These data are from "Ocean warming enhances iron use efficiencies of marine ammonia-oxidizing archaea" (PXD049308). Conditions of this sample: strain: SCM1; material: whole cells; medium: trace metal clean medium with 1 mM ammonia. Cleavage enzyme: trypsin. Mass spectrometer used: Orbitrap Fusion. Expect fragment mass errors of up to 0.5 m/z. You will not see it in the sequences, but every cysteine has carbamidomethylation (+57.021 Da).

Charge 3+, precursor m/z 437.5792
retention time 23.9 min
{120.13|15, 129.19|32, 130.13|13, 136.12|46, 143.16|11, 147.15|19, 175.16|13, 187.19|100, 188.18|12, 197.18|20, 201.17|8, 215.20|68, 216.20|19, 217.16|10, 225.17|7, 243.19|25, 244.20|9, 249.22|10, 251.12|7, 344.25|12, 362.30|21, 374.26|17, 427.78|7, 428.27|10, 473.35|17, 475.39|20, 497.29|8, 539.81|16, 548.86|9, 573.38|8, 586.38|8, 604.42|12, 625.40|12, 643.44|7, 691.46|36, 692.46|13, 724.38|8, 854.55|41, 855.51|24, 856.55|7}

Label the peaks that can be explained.
147.15  y1
362.30  y3
475.39  y4
604.42  y5
691.46  y6
854.55  y7
427.78  y7++
548.86  y9++
215.20  b2
344.25  b3
129.19  y1-H2O
586.38  y5-H2O
539.81  y9-H2O++
197.18  b2-H2O
187.19  a2
136.12  Y immonium
692.46  y6 M+1
855.51  y7 M+1

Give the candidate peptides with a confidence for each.
TLEIYSELSKK
Estimated probability: 99%
Next best: none found

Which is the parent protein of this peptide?
Thermosome (Nmar_1577, A9A5Z5), residues 138 to 148.